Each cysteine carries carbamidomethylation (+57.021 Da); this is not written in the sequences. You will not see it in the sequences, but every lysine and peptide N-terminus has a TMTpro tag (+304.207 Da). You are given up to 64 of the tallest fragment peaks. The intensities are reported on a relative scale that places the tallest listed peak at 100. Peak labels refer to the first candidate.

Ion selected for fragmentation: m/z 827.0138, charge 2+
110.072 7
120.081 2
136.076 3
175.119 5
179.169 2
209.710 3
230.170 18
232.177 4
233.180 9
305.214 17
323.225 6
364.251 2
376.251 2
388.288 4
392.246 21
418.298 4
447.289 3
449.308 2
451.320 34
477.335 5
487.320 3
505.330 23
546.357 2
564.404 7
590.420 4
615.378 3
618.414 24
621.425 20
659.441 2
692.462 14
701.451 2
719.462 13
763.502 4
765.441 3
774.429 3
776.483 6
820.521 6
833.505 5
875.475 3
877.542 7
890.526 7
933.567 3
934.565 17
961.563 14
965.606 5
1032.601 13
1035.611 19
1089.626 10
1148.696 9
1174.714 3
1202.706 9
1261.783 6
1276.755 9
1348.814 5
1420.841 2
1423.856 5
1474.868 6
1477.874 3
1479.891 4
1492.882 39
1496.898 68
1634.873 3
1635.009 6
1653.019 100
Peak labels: tag ion (305.214), a1 (364.251), b1 (392.246), y1 (451.320), a2 (477.335), b2-H2O (487.320), b2 (505.330), y2 (564.404), a3 (590.420), b3 (618.414), y3 (621.425), y4 (692.462), b4-H2O (701.451), b4 (719.462), y5 (763.502), b5 (776.483), y6 (820.521), b6 (833.505), y7 (877.542), b7 (890.526), a8 (933.567), y8 (934.565), b8 (961.563), b9 (1032.601), y9 (1035.611), b10 (1089.626), y10 (1148.696), a11 (1174.714), b11 (1202.706), y11 (1261.783), precursor (1653.019)
Best hit: SLLTGGGAAGLK
Assignment confidence: almost certain
Not ruled out: none in contention
Mods: only the fixed ones
Calculated mass: 1652.0118 Da
Error: +0.8 ppm
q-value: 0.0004
Taxon: Python bivittatus
Precursor neutral mass: 1652.013 Da
Stretches of unproven order: none

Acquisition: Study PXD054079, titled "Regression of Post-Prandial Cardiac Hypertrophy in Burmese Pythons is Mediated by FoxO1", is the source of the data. Sample species: Python bivittatus. Conditions of this sample: material: heart ventricle tissue; mixed: pooled feeding timepoints (TMT multiplex). The protease used was trypsin. Acquisition was done on Q Exactive HF-X. The peak lists were processed by MaxQuant, which moves fragments of known charge to their 1+ m/z.